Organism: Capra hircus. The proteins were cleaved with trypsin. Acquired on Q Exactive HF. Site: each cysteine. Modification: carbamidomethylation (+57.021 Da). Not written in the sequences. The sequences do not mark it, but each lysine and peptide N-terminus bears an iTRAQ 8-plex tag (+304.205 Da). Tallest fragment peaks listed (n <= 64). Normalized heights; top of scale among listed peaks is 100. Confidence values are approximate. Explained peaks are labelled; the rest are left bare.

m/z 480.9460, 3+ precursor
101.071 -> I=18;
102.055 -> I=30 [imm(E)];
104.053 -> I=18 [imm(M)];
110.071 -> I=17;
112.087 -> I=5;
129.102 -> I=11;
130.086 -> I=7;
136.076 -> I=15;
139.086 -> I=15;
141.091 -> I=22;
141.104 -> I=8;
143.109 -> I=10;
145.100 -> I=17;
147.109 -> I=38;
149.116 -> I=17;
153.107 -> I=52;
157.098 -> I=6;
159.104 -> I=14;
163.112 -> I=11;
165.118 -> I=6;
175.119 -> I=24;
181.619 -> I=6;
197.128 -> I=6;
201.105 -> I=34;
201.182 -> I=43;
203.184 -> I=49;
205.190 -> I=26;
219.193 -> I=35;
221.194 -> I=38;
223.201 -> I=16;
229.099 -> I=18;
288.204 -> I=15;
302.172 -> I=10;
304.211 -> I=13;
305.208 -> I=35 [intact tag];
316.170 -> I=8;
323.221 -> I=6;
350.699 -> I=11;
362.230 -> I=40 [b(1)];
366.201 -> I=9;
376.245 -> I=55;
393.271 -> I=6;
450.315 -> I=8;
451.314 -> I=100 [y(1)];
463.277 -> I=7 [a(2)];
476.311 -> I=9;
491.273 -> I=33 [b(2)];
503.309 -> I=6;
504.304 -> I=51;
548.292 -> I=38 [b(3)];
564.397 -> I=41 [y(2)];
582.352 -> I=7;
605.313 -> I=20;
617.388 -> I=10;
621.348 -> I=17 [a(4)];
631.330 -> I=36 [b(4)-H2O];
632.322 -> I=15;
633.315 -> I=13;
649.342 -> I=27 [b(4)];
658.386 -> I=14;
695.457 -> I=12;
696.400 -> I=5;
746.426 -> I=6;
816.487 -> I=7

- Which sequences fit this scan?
  GEGTPMLK [0.99]

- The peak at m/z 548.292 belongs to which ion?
  The peak at m/z 548.292 comes from b(3), that is, the first 3 residues (GEG), charge 1+.

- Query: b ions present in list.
  b1, b2, b3 and b4.

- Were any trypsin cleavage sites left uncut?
  There are none.